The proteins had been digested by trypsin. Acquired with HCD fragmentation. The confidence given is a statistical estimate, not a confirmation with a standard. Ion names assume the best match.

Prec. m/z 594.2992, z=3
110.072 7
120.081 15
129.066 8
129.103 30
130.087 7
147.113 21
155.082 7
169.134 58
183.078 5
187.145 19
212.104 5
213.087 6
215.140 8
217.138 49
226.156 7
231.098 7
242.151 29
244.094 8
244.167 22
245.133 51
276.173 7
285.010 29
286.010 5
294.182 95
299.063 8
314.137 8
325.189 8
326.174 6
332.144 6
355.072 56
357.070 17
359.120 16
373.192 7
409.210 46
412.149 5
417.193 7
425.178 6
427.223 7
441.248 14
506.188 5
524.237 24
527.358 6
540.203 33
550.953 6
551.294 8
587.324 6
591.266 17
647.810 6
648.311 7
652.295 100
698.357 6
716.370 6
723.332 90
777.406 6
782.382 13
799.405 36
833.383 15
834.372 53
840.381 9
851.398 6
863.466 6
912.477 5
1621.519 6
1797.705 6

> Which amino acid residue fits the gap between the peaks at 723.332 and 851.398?
The spacing of 128.066 matches glutamine (Q), whose residue mass is 128.059.

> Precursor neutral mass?
Subtract 1.00728 from the m/z and multiply the result by 3: 1779.876 Da.

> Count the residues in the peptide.
The peptide has 16 residues.

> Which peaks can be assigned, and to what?
147.113 y(1) | 294.182 y(2) | 409.210 y(3) | 524.237 y(4) | 652.295 y(6) | 723.332 y(7) | 851.398 y(8) | 648.311 y(12)²⁺ | 245.133 b(2) | 587.324 b(5) | 716.370 b(6) | 129.103 y(1)-H2O | 130.087 y(1)-NH3 | 276.173 y(2)-H2O | 833.383 y(8)-H2O | 834.372 y(8)-NH3 | 417.193 y(8)-H2O²⁺ | 698.357 b(6)-H2O | 799.405 b(7)-H2O | 217.138 a(2) | 129.066 AG internal | 187.145 TI-CO internal | 213.087 TE-H2O internal | 215.140 TI internal | 231.098 TE internal | 242.151 LQ internal | 244.094 GAD internal | 314.137 TET-H2O internal | 332.144 TET internal | 359.120 GADD internal | 373.192 MLQ internal | 120.081 imm(F)

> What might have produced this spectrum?
LMLQTETIQAGADDFK [99%]

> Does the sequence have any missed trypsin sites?
Missed cleavages: none.